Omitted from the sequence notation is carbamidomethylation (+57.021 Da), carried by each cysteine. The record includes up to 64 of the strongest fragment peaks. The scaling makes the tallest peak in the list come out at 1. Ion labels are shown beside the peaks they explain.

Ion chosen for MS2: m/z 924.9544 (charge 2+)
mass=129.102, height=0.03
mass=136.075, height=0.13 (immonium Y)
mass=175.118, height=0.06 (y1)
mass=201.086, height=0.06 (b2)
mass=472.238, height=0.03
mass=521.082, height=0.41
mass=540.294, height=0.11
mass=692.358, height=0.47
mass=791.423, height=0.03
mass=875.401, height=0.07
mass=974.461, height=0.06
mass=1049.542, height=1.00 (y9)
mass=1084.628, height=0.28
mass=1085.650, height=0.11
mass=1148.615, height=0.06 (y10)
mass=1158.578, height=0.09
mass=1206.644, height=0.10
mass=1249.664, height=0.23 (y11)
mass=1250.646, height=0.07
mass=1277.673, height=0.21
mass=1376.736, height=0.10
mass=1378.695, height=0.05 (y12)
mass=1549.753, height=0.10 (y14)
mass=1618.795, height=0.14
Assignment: EAVGNETVPAMYLLGER, probability 90%
PTMs: none
Elemental formula: C80H129N21O27S
Calculated monoisotopic mass: 1847.9087 Da
Precursor mass error: -7.8 ppm
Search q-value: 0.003
Observed mass: 1847.894 Da

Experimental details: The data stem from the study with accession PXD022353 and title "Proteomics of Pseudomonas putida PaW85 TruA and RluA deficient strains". Taxonomy: Pseudomonas putida KT2440. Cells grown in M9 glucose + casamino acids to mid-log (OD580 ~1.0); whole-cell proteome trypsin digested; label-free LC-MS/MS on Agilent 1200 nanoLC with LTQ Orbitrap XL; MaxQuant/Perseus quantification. Sample conditions: strain: PaW85 (KT2440 isogenic); material: whole cells; genotype: wild type; medium: M9 glucose + casamino acids; time: mid-log phase. The enzyme used for digestion was trypsin. The mass spectrometer was LTQ Orbitrap XL.